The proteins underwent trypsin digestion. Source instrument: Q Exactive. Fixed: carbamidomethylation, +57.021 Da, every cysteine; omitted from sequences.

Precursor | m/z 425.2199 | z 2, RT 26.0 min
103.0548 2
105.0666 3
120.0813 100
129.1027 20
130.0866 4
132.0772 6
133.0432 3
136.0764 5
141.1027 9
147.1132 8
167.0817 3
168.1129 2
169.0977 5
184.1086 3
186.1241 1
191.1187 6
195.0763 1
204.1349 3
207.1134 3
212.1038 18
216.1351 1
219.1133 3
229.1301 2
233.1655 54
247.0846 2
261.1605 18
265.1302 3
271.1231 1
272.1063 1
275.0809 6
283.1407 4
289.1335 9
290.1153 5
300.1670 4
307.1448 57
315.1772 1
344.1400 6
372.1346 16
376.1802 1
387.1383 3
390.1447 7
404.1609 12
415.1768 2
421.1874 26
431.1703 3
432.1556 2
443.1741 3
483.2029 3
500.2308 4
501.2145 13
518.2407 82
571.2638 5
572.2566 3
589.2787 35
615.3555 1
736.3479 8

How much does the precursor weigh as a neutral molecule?
Neutral mass: 848.425 Da; formula: (m/z − 1.00728) × 2.

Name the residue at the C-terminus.
Lysine, K.

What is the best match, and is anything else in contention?
IFAPNCK
Match probability: 0.99
Also possible: none close

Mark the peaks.
147.1132 is y1; 307.1448 is y2; 421.1874 is y3; 518.2407 is y4; 589.2787 is y5; 736.3479 is y6; 261.1605 is b2; 129.1027 is y1-H2O; 130.0866 is y1-NH3; 289.1335 is y2-H2O; 290.1153 is y2-NH3; 404.1609 is y3-NH3; 500.2308 is y4-H2O; 501.2145 is y4-NH3; 572.2566 is y5-NH3; 233.1655 is a2; 141.1027 is AP-CO internal; 169.0977 is AP internal; 184.1086 is PN-CO internal; 191.1187 is FA-CO internal; 212.1038 is PN internal; 219.1133 is FA internal; 247.0846 is NC-CO internal; 275.0809 is NC internal; 283.1407 is APN internal; 372.1346 is PNC internal; 443.1741 is APNC internal; 120.0813 is imm(F); 133.0432 is imm(C(cam))

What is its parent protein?
CoA-transferase subunit beta (gctB, A0A0B7GUQ3, Treponema phagedenis), residues 44 to 50 (not unique: other genes encoding it, 1).

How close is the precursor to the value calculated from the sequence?
The error is +4.5 ppm, given a calculated m/z of 425.2180.